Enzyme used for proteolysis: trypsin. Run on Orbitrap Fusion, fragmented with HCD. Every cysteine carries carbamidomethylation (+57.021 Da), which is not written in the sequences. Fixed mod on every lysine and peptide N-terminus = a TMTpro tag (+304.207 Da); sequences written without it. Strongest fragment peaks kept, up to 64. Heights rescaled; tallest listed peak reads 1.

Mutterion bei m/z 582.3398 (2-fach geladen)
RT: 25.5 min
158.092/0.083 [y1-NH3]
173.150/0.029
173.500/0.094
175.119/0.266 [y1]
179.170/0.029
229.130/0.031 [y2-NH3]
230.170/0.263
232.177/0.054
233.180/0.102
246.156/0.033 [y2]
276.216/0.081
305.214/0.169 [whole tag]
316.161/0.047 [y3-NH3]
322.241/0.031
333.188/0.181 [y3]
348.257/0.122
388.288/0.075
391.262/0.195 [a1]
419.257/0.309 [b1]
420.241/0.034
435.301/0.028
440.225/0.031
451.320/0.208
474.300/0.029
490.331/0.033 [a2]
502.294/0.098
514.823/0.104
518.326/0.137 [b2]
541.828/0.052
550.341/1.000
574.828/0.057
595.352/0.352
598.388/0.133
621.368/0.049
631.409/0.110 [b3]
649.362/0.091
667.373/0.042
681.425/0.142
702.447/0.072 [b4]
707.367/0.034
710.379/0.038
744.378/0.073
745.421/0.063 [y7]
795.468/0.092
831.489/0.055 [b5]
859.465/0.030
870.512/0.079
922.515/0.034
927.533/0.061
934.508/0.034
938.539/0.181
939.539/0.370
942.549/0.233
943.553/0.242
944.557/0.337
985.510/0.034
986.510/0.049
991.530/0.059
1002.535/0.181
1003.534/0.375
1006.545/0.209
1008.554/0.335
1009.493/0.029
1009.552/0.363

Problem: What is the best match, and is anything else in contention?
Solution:
1. NVLAESAR (0.99)

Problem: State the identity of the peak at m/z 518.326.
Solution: The ion b2 accounts for m/z 518.326: the first 2 residues (NV), charge 1+.

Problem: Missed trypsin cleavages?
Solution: It has none.

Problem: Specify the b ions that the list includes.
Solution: b1, b2, b3, b4 and b5.

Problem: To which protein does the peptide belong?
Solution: ES1 protein homolog, mitochondrial (P56571), residues 102 to 109 (not unique: other genes encoding it, 1).